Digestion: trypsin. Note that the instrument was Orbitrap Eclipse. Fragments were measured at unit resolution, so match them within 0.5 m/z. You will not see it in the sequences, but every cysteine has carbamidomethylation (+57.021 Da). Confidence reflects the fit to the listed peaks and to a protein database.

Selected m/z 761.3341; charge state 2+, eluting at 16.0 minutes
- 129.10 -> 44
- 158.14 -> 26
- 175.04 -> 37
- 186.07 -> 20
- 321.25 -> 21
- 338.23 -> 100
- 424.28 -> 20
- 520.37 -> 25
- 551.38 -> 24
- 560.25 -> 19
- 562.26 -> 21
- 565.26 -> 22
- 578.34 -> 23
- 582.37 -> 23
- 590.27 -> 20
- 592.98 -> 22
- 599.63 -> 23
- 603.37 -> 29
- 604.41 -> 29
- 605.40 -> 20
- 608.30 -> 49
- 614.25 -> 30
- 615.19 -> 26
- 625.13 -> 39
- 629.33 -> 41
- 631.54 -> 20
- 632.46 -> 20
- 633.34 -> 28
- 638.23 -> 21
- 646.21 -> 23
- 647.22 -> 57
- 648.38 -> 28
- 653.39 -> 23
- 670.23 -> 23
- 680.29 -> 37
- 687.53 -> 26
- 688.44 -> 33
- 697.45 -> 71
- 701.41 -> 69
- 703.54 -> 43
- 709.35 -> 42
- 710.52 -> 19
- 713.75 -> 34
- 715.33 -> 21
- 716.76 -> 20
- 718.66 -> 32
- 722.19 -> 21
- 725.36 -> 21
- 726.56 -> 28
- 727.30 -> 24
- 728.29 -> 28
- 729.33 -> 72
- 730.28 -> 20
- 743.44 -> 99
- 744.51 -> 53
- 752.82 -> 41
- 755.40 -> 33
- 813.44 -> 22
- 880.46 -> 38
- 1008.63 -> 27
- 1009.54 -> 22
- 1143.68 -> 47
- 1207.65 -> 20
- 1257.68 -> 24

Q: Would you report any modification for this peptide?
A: The answer is no.

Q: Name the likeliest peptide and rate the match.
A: NAEAQQSLCESER - very strong, 99%

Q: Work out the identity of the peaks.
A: 158.14: a2+ or y1-NH3+, 175.04: y1+, 186.07: b2+, 520.37: y4+, 604.41: y10++, 680.29: y5+, 729.33: b7+, 730.28: b7+ isotope, 880.46: y7+, 1008.63: y8+, 1207.65: y10+